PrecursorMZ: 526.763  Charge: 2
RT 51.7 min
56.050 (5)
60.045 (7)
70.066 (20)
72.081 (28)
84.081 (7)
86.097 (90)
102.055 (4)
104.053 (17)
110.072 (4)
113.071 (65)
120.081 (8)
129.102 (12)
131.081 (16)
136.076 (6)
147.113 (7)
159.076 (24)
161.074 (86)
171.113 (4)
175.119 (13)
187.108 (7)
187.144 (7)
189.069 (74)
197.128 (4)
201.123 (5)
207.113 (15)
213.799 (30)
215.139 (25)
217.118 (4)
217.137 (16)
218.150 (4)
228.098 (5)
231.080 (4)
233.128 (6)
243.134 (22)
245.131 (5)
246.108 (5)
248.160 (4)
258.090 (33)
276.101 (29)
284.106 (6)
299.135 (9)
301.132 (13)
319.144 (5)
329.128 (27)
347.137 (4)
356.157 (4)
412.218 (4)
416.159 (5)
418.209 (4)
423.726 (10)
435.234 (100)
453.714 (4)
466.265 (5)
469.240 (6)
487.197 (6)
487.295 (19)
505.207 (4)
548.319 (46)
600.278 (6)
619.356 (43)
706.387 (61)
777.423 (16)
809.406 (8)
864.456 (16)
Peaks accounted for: {"175.119": "y1", "435.234": "y3", "548.319": "y4", "619.356": "y5", "706.387": "y6", "777.423": "y7", "864.456": "y8", "189.069": "b2", "276.101": "b3", "347.137": "b4", "505.207": "b6", "418.209": "y3-17", "423.726": "y8-18^2", "258.090": "b3-18", "329.128": "b4-18", "416.159": "b5-18", "487.197": "b6-18", "600.278": "b7-18", "161.074": "a2", "319.144": "a4", "131.081": "int(SA-28)", "159.076": "int(SA)", "228.098": "int(SAS-18)", "246.108": "int(SAS)", "60.045": "imm S", "70.066": "imm P", "86.097": "imm L/I", "104.053": "imm M", "136.076": "imm Y"}
Best hit: GMSASALPYR
Chance of being right: 99%
Chemical formula: C45H73N13O14S | Theoretical neutral mass: 1051.5121 Da | Backbone bonds with an ion: 7 of 9 | Source protein: Small subunit ribosomal protein S13e (CNAG_01153, J9VKK2) | Species: Cryptococcus neoformans | Neutral mass: 1051.511 Da | Residues whose order the peaks leave open: G1-M2, P8-Y9

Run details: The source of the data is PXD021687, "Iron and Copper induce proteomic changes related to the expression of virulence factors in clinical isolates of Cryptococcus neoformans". The origin of the sample is Cryptococcus neoformans VNI. The sample: strain: clinical isolate 2807 (VNI); material: cytoplasmic protein extract of yeast cells; medium: minimal medium. Proteolysis: trypsin. Recorded on Q Exactive HF.